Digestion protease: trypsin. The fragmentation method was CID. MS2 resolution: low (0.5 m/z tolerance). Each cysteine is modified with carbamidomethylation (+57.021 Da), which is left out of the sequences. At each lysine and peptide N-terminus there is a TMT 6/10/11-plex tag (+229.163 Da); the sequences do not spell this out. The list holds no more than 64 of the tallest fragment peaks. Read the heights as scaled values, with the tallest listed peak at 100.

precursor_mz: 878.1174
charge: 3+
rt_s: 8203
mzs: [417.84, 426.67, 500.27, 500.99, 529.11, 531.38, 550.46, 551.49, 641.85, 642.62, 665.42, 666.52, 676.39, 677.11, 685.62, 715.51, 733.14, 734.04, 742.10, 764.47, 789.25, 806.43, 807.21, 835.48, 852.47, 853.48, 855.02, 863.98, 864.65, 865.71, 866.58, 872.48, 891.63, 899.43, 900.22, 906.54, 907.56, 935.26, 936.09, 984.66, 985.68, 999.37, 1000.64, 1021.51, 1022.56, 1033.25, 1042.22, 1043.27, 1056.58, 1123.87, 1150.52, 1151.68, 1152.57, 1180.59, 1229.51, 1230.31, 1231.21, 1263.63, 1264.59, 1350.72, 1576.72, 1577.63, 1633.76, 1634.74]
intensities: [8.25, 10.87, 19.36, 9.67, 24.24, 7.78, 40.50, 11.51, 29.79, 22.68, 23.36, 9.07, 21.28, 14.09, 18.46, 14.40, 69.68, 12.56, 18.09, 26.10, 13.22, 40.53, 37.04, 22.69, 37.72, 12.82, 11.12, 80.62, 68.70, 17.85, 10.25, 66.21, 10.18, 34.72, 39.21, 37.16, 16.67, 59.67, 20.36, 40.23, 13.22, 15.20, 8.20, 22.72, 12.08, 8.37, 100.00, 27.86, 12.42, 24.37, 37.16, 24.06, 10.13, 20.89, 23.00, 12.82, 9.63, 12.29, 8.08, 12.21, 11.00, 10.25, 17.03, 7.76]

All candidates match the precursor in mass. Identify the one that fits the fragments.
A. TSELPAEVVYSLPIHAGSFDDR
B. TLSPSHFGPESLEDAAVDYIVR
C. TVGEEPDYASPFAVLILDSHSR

Option B, TLSPSHFGPESLEDAAVDYIVR.

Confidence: 99%
Interpreted peaks:
mz,ion
426.67,b6(2+)
500.27,b7(2+)
531.38,b3
550.46,y4
551.49,y4 13C
641.85,b10(2+)
665.42,y5
666.52,y5 13C
685.62,b11(2+)
715.51,b5
733.14,b12-18(2+)
742.10,b12(2+)
764.47,y6
789.25,y14(2+)
806.43,b13(2+)
835.48,y7
852.47,b6
853.48,b6 13C
855.02,b14-18(2+)
863.98,b14(2+)
872.48,parent-18(3+)
899.43,b15(2+)
906.54,y8
907.56,y8 13C
935.26,b16(2+)
984.66,b17(2+)
1021.51,y9
1022.56,y9 13C
1033.25,b18-18(2+)
1042.22,b18(2+)
1056.58,b8
1123.87,b19(2+)
1150.52,y10
1229.51,b21(2+)
1263.63,y11
1264.59,y11 13C
1350.72,y12
1576.72,y14
1577.63,y14 13C
1633.76,y15
1634.74,y15 13C